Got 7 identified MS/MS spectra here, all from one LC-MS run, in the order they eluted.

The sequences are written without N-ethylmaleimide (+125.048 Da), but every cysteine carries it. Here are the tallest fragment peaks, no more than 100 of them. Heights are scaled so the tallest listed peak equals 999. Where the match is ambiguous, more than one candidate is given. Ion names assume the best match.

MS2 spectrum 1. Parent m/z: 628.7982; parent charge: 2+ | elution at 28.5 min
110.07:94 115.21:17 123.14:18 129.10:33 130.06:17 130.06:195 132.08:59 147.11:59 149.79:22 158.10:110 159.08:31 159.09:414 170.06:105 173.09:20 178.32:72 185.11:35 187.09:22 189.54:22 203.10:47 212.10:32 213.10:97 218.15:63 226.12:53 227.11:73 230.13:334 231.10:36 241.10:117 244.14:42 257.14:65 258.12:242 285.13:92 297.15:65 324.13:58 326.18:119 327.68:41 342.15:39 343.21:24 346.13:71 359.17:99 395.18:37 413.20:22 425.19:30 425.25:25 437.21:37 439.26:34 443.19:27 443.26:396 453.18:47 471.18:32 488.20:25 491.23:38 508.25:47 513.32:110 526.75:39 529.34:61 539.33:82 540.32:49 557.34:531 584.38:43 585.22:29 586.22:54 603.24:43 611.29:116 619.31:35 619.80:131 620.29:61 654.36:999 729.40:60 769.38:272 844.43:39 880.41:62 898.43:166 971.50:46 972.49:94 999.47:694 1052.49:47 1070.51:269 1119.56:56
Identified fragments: y1 +K = 147.11 | y2 +A = 218.15 | y4 +PQ = 443.26 | y6 +PN = 654.36 | y6++ = 327.68 | y7 +D = 769.38 | y8 +E = 898.43 | y9 +T = 999.47 | y10 +A = 1070.51 | b2 +WA = 258.12 | b3 +T = 359.17 | b5 +ED = 603.24 | y1-H2O = 129.10 | y4-H2O = 425.25 | y8-H2O = 880.41 | y9-H2O++ = 491.23 | y10-H2O = 1052.49 | y10-H2O++ = 526.75 | b5-H2O = 585.22 | a2 = 230.13 | p-NH3++ = 620.29 | AT internal = 173.09 | TE-CO internal = 203.10 | PN internal = 212.10 | PQ internal = 226.12 | TE internal = 231.10 | PQA internal = 297.15 | TED internal = 346.13 | PNPQ internal = 437.21 | PNPQA internal = 508.25 | Imm-W = 159.09
Match: WATEDPNPQAK, 0.99

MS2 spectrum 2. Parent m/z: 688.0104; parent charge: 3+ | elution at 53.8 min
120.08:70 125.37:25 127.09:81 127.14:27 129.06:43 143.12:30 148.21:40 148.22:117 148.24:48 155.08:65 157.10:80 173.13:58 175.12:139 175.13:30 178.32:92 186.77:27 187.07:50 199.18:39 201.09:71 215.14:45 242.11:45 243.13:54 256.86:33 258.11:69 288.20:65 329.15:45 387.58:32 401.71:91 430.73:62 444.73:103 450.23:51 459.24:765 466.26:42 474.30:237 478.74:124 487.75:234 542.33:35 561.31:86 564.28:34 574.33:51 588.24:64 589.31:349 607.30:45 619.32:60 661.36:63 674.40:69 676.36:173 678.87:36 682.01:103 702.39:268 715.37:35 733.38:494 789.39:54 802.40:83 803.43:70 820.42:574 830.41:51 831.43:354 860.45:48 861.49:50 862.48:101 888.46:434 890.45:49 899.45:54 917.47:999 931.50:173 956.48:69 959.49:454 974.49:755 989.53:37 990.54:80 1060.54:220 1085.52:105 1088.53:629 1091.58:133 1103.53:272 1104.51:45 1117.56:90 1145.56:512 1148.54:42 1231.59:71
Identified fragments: y1 +R = 175.12 | y2 +L = 288.20 | y4 +SV = 474.30 | y6 +SD = 676.36 | y7 +G = 733.38 | y8 +S = 820.42 | y9 +P = 917.47 | y9++ = 459.24 | y10 +G = 974.49 | y10++ = 487.75 | y11 +E = 1103.53 | y13 +GA = 1231.59 | b6 = 702.39 | b7 +E = 831.43 | b8 +G = 888.46 | b8++ = 444.73 | b9 +A = 959.49 | b10 +E = 1088.53 | b11 +G = 1145.56 | y7-H2O = 715.37 | y8-H2O = 802.40 | y8-H2O++ = 401.71 | y9-H2O = 899.45 | y9-H2O++ = 450.23 | y10-H2O = 956.48 | y10-H2O++ = 478.74 | y11-H2O = 1085.52 | a6 = 674.40 | a7 = 803.43 | a9 = 931.50 | a10 = 1060.54 | a11 = 1117.56 | p-H2O+++ = 682.01 | GP-CO internal = 127.09 | GA internal = 129.06 | GP internal = 155.08 | DA internal = 187.07 | AE internal = 201.09 | LE-CO internal = 215.14 | GPS internal = 242.11 | LE internal = 243.13 | EGA internal = 258.11 | PSGS internal = 329.15 | Imm-F = 120.08
Match: FRDAVLEGAEGPSGSDSVLR, 0.99

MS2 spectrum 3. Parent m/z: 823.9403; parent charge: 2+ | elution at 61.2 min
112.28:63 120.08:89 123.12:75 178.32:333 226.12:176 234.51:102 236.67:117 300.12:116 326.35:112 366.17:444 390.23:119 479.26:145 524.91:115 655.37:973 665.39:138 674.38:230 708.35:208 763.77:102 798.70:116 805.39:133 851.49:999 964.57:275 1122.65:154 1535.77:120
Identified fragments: y4 = 390.23 | y7 +PPA = 655.37 | y9 +PV = 851.49 | y10 +L = 964.57 | y14++ = 674.38 | b3 +(+42.01)-ADA = 300.12 | PQ internal = 226.12
Match: (+42.01)-ADAPQGTLPVPPATAAK, 0.90

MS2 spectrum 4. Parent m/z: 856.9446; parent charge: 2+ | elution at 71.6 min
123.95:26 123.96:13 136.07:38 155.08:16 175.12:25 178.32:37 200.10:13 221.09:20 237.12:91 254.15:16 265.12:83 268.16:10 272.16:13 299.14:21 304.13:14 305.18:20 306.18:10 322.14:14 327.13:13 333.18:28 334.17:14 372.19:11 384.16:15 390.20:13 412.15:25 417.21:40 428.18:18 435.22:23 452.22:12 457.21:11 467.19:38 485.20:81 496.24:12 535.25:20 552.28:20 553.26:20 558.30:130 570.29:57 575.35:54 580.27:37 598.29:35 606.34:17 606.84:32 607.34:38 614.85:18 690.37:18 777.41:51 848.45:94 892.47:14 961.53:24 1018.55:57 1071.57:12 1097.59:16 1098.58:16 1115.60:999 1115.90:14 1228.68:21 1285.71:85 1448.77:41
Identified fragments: y1 +R = 175.12 | y5 = 575.35 | y6 +D = 690.37 | y7 +S = 777.41 | y8 +A = 848.45 | y9 +L = 961.53 | y10 +G = 1018.55 | y11 +P = 1115.60 | y11++ = 558.30 | y12 +L = 1228.68 | y12++ = 614.85 | y13 +G = 1285.71 | y14 +Y = 1448.77 | b2 +TY = 265.12 | b3 +Y = 428.18 | b4 +G = 485.20 | b5 +L = 598.29 | y11-H2O = 1097.59 | y11-NH3 = 1098.58 | y12-NH3++ = 606.34 | b4-H2O = 467.19 | b5-H2O = 580.27 | a2 = 237.12 | a4 = 457.21 | a5 = 570.29 | PG internal = 155.08 | YG internal = 221.09 | LAS-H2O internal = 254.15 | GLP internal = 268.16 | LAS internal = 272.16 | YY-CO internal = 299.14 | YY internal = 327.13 | YGL internal = 334.17 | YYG internal = 384.16 | Imm-Y = 136.07
Match: TYYGLPGLASDTVTVR, 0.99

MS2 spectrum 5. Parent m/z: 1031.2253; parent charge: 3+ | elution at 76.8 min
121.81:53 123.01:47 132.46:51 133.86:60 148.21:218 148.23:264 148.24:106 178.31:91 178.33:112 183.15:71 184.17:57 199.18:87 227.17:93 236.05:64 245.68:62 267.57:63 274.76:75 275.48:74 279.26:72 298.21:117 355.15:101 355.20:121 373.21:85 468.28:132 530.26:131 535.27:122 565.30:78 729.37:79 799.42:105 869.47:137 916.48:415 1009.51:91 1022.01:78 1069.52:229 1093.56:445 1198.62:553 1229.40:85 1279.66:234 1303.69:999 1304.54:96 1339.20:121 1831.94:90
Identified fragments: y4 = 530.26 | y9 = 1069.52 | y9++ = 535.27 | y11 +PI = 1279.66 | y17 = 1831.94 | y17++ = 916.48 | y20++ +PEQ = 1093.56 | y22++ +PL = 1198.62 | y24++ +PL = 1303.69 | y25++ +A = 1339.20 | b2 +LL = 227.17 | b5-H2O = 468.28 | a2 = 199.18 | PLPEQ internal = 565.30
Match: LLSTAPLPLPEQPPVTSAPIPANEKPEER, 0.90

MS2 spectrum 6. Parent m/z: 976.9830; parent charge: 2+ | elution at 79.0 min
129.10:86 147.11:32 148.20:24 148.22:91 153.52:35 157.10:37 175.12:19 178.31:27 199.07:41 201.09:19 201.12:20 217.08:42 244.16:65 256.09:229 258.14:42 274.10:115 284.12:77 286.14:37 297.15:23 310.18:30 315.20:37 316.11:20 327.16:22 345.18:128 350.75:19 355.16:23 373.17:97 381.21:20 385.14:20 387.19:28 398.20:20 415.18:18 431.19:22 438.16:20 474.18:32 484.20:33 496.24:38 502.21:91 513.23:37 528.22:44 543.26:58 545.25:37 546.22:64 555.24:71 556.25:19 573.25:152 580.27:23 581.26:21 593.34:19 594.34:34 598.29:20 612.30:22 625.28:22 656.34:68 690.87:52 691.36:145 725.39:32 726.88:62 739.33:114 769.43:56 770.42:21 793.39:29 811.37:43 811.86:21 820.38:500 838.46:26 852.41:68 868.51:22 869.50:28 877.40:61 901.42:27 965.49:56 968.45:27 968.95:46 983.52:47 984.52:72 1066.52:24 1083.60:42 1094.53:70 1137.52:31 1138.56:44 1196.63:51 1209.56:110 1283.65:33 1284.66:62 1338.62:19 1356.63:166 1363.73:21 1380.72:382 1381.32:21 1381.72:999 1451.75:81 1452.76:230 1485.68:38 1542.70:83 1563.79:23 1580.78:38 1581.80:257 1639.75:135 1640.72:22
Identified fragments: y1 +K = 147.11 | y2 +P = 244.16 | y3 +A = 315.20 | y4 +C = 543.26 | y5 +L = 656.34 | y6 +I = 769.43 | y8 +DV = 983.52 | y10 +NV = 1196.63 | y11 +S = 1283.65 | y12 +P = 1380.72 | y12++ = 690.87 | y13 +A = 1451.75 | y14 +E = 1580.78 | b2 +DT = 217.08 | b3 +G = 274.10 | b4 +V = 373.17 | b5 +E = 502.21 | b6 +A = 573.25 | y1-H2O = 129.10 | y14-NH3 = 1563.79 | b2-H2O = 199.07 | b3-H2O = 256.09 | b4-H2O = 355.16 | b5-H2O = 484.20 | b6-H2O = 555.24 | b8-H2O = 739.33 | a4 = 345.18 | TGV internal = 258.14 | GVE internal = 286.14 | TGVE internal = 387.19 | PSNV internal = 398.20 | PSNVD internal = 513.23 | PSNVDV internal = 612.30
Match: DTGVEAPSNVDVILCAPK, 0.99
Apparently also in the isolation window: LSNPGEFDELLNEDAYK (2+, m/z 977.46): b2 = 201.12 | y2 = 310.18 | y3 = 381.21 | y4 = 496.24 | y5 = 625.28 | y7 = 852.41 | y8 = 965.49 | y9 = 1094.53 | y10 = 1209.56 | y11 = 1356.63 | y12 = 1485.68 | y13 = 1542.70 | y14 = 1639.75

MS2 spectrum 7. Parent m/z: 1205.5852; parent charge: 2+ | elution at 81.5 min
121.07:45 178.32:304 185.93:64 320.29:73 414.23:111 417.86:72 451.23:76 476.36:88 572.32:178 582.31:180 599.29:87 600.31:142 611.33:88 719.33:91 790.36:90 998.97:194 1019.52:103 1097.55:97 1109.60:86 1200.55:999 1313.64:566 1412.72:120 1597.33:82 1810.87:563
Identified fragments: y6 = 719.33 | y7 +A = 790.36 | y11 = 1200.55 | y12 +L = 1313.64 | y13 +V = 1412.72 | y16 +PDW = 1810.87 | y17++ +W = 998.97 | b4 = 414.23 | b5 +W = 600.31 | b9 = 1097.55 | b5-H2O = 582.31 | a5 = 572.32
Match: LAQTWPDWVLPNAQANDDVEK, 0.90

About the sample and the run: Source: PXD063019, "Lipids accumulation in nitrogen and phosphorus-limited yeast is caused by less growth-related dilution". Species in the dataset: Yarrowia lipolytica and Rhodotorula toruloides. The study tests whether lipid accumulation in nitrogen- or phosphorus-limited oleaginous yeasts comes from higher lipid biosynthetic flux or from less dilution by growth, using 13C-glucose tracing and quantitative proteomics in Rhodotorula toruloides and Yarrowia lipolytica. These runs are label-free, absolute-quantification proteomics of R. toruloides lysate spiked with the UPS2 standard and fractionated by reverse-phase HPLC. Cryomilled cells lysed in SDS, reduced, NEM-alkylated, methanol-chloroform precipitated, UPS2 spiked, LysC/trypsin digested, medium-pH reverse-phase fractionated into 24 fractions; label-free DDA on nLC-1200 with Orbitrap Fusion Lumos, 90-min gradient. Recorded for this sample: strain: IFO0880; material: cells; method: label-free data-dependent acquisition, Orbitrap Fusion Lumos. Digestion enzyme: trypsin. Fragmentation by HCD.